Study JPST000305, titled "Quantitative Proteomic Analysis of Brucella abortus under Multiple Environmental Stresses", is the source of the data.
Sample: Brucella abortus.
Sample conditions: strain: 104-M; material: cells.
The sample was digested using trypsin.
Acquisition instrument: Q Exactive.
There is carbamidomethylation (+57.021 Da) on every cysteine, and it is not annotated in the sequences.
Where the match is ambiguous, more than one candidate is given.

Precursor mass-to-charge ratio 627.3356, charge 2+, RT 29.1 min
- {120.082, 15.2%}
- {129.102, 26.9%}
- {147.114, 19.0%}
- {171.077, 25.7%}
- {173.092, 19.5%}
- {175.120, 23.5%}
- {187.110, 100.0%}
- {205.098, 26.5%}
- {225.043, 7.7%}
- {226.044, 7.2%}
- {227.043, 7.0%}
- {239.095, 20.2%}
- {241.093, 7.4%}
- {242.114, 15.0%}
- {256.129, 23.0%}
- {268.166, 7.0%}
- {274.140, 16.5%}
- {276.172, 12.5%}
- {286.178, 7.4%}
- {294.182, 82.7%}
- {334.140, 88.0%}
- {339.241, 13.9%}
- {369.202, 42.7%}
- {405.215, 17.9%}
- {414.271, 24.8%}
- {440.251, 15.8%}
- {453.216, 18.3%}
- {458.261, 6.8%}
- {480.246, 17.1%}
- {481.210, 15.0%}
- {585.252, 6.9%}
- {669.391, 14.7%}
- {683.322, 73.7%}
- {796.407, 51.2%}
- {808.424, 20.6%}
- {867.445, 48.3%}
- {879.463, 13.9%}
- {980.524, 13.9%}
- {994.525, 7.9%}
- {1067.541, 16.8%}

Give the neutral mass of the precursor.
1252.657 Da, found by subtracting 1.00728 from the m/z and multiplying the difference by 2.

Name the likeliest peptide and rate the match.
{"TATLALGAAN[+0.9840]GHR": 0.98}

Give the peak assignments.
175.120 = y1 | 369.202 = y3 | 683.322 = y7 | 796.407 = y8 | 867.445 = y9 | 980.524 = y10 | 173.092 = b2 | 274.140 = b3 | 458.261 = b5 | 256.129 = b3-H2O | 440.251 = b5-H2O | 268.166 = int ATL-H2O | 286.178 = int ATL